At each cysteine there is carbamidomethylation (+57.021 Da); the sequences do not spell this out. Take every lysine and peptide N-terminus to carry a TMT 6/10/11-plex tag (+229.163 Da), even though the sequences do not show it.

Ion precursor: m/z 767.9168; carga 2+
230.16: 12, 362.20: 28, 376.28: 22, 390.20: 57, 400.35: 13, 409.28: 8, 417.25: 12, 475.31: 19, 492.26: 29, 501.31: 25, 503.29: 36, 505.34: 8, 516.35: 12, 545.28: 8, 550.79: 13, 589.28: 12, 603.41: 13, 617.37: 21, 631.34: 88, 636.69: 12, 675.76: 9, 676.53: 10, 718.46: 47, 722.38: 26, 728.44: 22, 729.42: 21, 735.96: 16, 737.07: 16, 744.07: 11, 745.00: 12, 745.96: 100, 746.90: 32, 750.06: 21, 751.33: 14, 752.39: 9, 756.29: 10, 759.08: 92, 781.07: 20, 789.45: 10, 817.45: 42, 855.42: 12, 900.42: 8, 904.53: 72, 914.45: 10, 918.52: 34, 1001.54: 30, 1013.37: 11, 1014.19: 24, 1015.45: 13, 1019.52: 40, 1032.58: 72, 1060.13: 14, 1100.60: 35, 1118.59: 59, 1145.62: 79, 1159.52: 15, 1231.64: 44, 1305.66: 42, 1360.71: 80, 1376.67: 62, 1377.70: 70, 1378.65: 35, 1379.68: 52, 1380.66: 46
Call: CLQWTTVIER [confident]
Monoisotopic mass: 1533.8176 Da
Error: +0.9 ppm
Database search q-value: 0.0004
Stretches of unproven order: none
Peaks accounted for: y3+ 417.25, y4+ 516.35, y5+ 617.37, y6+ 718.46, y7+ 904.53, y8+ 1032.58, y9+ 1145.62, b1+ 390.20, b2+ 503.29, b3+ 631.34, b4+ 817.45, b5+ 918.52, b6+ 1019.52, b7+ 1118.59, b8+ 1231.64, b9+ 1360.71, b5-H2O+ 900.42, b6-H2O+ 1001.54, b7-H2O+ 1100.60, a1+ 362.20, a2+ 475.31, a3+ 603.41, a4+ 789.45, p-H2O++ 759.08

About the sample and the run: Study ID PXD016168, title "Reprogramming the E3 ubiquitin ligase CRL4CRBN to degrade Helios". Sample species: Homo sapiens. Sample details: run type: fraction series; strain: Jurkat; material: cells; health: T-cell acute lymphoblastic leukemia cell line; time: 4 hours; tmt channels: vehicle (DMSO) x3, ALV1 1 µM, ALV2 1 µM; fraction: 2. Digestion was done with trypsin. Measured on Orbitrap Fusion Lumos (CID). Fragments were measured at unit resolution, so match them within 0.5 m/z.